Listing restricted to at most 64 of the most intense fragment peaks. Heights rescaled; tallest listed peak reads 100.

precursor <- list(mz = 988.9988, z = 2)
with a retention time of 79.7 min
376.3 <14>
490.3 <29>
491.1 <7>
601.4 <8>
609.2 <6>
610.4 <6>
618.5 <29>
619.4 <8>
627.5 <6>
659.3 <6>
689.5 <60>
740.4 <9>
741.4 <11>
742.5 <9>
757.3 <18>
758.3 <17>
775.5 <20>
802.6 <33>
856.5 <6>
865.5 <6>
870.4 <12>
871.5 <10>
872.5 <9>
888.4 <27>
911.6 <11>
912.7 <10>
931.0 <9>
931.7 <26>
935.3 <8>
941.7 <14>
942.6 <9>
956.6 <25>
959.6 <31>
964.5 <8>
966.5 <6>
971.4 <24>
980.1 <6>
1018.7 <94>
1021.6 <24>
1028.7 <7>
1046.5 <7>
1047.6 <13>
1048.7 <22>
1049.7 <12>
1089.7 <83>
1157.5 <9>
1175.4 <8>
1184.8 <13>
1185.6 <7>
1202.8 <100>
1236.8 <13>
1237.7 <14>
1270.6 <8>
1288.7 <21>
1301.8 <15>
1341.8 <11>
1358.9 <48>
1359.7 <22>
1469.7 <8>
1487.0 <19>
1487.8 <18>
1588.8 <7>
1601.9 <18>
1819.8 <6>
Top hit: C(+57.02)SQDQGVLASELAQNK(+229.16)
Est. probability: 99%
Competing matches: none in contention
Elemental formula: C78[13C]4H138N23[15N]O30S
Monoisotopic mass: 1975.9836 Da
Bonds covered: 12 of 15
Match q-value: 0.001
Order not shown by the fragments: C1-S2, Q3-D4, N15-K16
Assigned peaks:
376.3 <14> "y1 or b3"
490.3 <29> "y2"
491.1 <7> "?"
601.4 <8> "?"
609.2 <6> "?"
610.4 <6> "?"
618.5 <29> "y3"
619.4 <8> "?"
627.5 <6> "?"
659.3 <6> "b6-NH3"
689.5 <60> "y4"
740.4 <9> "?"
741.4 <11> "?"
742.5 <9> "?"
757.3 <18> "b7-H2O"
758.3 <17> "?"
775.5 <20> "b7"
802.6 <33> "y5"
856.5 <6> "y14-H2O++"
865.5 <6> "y14++"
870.4 <12> "b8-H2O"
871.5 <10> "?"
872.5 <9> "?"
888.4 <27> "b8"
911.6 <11> "?"
912.7 <10> "?"
931.0 <9> "?"
931.7 <26> "y6"
935.3 <8> "?"
941.7 <14> "?"
942.6 <9> "?"
956.6 <25> "?"
959.6 <31> "b9"
964.5 <8> "?"
966.5 <6> "?"
971.4 <24> "?"
980.1 <6> "precursor-H2O++"
1018.7 <94> "y7"
1021.6 <24> "?"
1028.7 <7> "b10-H2O"
1046.5 <7> "b10"
1047.6 <13> "?"
1048.7 <22> "?"
1049.7 <12> "?"
1089.7 <83> "y8"
1157.5 <9> "b11-H2O"
1175.4 <8> "b11"
1184.8 <13> "y9-H2O"
1185.6 <7> "y9-H2O M+1"
1202.8 <100> "y9"
1236.8 <13> "?"
1237.7 <14> "?"
1270.6 <8> "b12-H2O"
1288.7 <21> "b12"
1301.8 <15> "y10"
1341.8 <11> "b13-H2O or y11-NH3"
1358.9 <48> "y11"
1359.7 <22> "?"
1469.7 <8> "b14-H2O"
1487.0 <19> "y12"
1487.8 <18> "?"
1588.8 <7> "?"
1601.9 <18> "y13 or b15"
1819.8 <6> "?"

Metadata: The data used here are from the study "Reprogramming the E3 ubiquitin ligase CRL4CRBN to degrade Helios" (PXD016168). Sample source (organism): Homo sapiens. The sample: run type: fraction series; strain: Jurkat; material: cells; health: T-cell acute lymphoblastic leukemia cell line; time: 4 hours; tmt channels: vehicle (DMSO) x3, ALV1 1 µM, ALV2 1 µM; fraction: 20. For digestion, trypsin was used. Instrument: Orbitrap Fusion Lumos (fragmentation by CID). Fragment masses are of low resolution, good to about 0.5 m/z.